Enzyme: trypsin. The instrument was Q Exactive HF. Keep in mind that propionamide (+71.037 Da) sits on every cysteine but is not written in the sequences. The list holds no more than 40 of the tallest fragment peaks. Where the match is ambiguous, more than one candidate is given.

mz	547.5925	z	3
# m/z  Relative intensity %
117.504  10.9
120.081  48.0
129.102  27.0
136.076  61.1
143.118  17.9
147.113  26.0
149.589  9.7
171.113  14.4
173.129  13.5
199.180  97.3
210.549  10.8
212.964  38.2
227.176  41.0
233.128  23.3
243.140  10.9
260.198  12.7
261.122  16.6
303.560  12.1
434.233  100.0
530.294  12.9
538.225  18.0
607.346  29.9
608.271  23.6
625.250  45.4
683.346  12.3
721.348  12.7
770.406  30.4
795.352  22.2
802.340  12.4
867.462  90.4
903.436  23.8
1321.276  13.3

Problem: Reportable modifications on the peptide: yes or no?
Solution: Yes, this peptide carries oxidation on M13.

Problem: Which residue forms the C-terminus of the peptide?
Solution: Lysine, i.e. K.

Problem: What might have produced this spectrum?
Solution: GLDHFLYGLSDEM[Oxidation]K - 0.99

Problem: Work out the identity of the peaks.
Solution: [(120.081, "Imm-F"), (129.102, "y1-H2O+"), (136.076, "Imm-Y"), (143.118, "a2+"), (147.113, "y1+"), (171.113, "b2+"), (625.250, "y5+"), (683.346, "b6+"), (795.352, "y7+"), (903.436, "b8+")]

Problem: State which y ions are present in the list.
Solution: y1, y5 and y7.

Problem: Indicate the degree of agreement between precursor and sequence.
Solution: The theoretical m/z is 547.5923, which gives an error of +0.3 ppm.

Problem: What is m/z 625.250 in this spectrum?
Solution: At m/z 625.250: y5+, corresponding to the last 5 residues (SDEMK), charge 1+.

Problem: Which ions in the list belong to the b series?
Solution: b2, b6 and b8.